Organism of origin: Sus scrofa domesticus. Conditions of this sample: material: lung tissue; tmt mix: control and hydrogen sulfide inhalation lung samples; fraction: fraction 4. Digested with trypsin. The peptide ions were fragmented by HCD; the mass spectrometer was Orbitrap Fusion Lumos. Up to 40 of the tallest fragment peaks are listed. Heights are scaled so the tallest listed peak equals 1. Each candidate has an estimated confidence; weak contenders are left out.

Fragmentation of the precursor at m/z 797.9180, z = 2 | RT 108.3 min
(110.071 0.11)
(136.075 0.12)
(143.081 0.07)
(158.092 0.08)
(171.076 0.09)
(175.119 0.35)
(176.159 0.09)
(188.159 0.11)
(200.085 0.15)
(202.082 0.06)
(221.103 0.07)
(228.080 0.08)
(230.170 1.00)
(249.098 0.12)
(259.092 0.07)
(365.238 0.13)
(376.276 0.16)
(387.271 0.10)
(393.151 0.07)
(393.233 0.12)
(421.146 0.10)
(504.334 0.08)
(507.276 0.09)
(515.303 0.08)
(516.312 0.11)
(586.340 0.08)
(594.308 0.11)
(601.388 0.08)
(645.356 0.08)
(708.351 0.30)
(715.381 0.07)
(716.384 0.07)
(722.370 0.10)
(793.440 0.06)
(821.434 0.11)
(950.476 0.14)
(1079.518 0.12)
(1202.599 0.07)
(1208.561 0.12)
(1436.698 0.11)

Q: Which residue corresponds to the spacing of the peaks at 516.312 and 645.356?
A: The gap equals 129.044 and corresponds to glutamate (E), which has a residue mass of 129.043.

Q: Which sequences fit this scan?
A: (tmt)-YNSNLEEEIVR, 99%

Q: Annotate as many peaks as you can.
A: {"175.12": "y_1", "387.27": "y_3", "516.31": "y_4", "645.36": "y_5", "1202.60": "y_10", "393.23": "b_1", "507.28": "b_2", "594.31": "b_3", "708.35": "b_4", "821.43": "b_5", "950.48": "b_6", "1079.52": "b_7", "1208.56": "b_8", "158.09": "y_1-17", "365.24": "a_1", "793.44": "a_5", "202.08": "internal-NS", "259.09": "internal-EE", "136.08": "immonium Y", "230.17": "whole tag"}

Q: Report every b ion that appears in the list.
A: b1, b2, b3, b4, b5, b6, b7 and b8.

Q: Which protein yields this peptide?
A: Ras association domain family member 8 (RASSF8, A0A8D1N804), residues 198 to 208.

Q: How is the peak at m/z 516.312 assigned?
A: For m/z 516.312, the assignment is y_4: the last 4 residues (EIVR), charge 1+.